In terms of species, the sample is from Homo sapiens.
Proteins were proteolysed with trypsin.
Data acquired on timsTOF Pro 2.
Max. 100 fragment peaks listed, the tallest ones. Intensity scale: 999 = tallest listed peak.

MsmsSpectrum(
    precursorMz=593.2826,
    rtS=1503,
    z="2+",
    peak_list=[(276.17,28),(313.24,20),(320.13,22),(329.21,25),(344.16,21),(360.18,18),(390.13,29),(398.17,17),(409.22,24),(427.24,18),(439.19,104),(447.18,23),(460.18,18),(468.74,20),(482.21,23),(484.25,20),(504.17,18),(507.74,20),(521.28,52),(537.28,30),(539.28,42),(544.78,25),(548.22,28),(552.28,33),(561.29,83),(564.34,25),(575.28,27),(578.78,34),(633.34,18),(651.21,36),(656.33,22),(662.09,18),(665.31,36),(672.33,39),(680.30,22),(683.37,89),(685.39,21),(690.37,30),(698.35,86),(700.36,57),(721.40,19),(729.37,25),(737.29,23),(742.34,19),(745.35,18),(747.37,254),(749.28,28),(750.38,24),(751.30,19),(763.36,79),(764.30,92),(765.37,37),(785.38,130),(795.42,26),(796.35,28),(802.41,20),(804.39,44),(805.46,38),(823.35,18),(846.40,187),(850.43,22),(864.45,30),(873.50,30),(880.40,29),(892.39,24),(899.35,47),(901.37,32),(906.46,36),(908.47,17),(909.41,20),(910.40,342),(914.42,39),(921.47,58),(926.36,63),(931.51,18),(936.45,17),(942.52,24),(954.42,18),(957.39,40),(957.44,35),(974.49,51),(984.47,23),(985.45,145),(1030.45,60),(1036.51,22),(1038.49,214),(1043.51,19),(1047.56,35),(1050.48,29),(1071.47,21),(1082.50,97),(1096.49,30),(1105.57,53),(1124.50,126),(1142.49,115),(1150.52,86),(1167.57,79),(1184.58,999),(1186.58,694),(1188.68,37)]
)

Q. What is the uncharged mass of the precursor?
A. By the relation M = (m/z − 1.00728) × 2, M is 1184.551 Da.

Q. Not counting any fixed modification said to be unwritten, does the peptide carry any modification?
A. Yes. Modification list: dioxidation on M3 and oxidation on M6.

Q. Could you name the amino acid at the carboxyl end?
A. It is lysine (K).

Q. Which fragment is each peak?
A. 521.28 y4; 747.37 y6; 910.40 y7; 1038.49 y8; 276.17 b2; 439.19 b3; 665.31 b5; 926.36 b7; 683.37 y6-CH4SO; 729.37 y6-H2O; 846.40 y7-CH4SO; 892.39 y7-H2O; 447.18 y7-NH3++; 974.49 y8-CH4SO; 561.29 precursor-CH4SO++

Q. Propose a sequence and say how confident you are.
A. FKM(diox)PEM(ox)NIK [fairly confident]

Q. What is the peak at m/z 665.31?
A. m/z 665.31 corresponds to b5, i.e. the first 5 residues (FKMPE), charge 1+.

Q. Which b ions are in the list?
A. b2, b3, b5 and b7.

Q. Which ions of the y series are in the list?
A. y4, y6, y7 and y8.